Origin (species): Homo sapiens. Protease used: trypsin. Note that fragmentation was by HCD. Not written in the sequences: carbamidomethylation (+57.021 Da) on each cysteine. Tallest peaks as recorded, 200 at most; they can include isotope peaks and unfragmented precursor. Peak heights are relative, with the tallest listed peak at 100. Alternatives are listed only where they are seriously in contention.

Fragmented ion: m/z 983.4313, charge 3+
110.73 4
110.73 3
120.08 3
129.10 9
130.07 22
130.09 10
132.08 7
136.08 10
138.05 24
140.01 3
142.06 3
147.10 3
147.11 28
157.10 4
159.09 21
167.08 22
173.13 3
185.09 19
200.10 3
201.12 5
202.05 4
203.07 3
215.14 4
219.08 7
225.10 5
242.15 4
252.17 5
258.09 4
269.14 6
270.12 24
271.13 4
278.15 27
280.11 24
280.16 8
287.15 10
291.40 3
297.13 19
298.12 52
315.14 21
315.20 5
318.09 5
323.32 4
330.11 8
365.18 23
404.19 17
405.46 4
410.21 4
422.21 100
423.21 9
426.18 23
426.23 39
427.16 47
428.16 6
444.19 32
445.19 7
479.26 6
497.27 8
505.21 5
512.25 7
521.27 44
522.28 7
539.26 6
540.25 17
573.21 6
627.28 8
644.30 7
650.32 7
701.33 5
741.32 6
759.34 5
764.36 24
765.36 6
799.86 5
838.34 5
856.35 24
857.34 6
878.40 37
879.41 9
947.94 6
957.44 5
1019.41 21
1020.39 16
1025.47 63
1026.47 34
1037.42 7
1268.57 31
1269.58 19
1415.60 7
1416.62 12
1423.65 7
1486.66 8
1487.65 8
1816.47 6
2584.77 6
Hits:
- QWEISDDYPSLQAM(ox)GWFNNEVGSMK, 0.99
Mods: oxidation on M14
Monoisotopic mass: 2947.2793 Da
Intensity explained: 78%
Protein match: Beta-crystallin A3 (CRYBA1, P05813)
Position in protein: 138-162
Protein's organism: Homo sapiens
Measured neutral mass: 2947.272 Da
Residues whose order the peaks leave open: Q1-W2, I4-S5, D7-Y8, P9-A13, G15-W16
Marked peaks: 120.08 is F immonium | 129.10 is y1-H2O | 130.09 is y1-NH3 | 136.08 is Y immonium | 147.11 is y1 | 157.10 is internal VG | 159.09 is W immonium | 167.08 is internal PS-H2O | 173.13 is internal IS-CO | 185.09 is internal PS | 200.10 is internal QA | 201.12 is internal IS | 203.07 is internal SD | 219.08 is internal AM(ox) | 242.15 is internal LQ | 278.15 is y2 | 287.15 is a2 | 297.13 is b2-H2O | 298.12 is b2-NH3 | 315.14 is b2 | 318.09 is internal SDD | 365.18 is y3 | 404.19 is y4-H2O | 422.21 is y4 | 423.21 is y4 M+1 | 426.18 is b3-H2O | 426.23 is internal PSLQ | 427.16 is b3-NH3 | 428.16 is b3-NH3 M+1 | 444.19 is b3 | 445.19 is internal EISD | 497.27 is internal PSLQA | 521.27 is y5 | 522.28 is y5 M+1 | 539.26 is b4-H2O | 540.25 is b4-NH3 | 627.28 is b5-NH3 | 644.30 is b5 | 650.32 is y6 | 741.32 is b6-H2O | 759.34 is b6 | 764.36 is y7 | 765.36 is y7 M+1 | 856.35 is b7-H2O | 857.34 is b7-H2O M+1 | 878.40 is y8 | 879.41 is y8 M+1 | 1019.41 is b8-H2O | 1020.39 is b8-NH3 | 1025.47 is y9 | 1026.47 is y9 M+1 | 1037.42 is b8 | 1268.57 is y11 | 1269.58 is y11 M+1 | 1415.60 is y12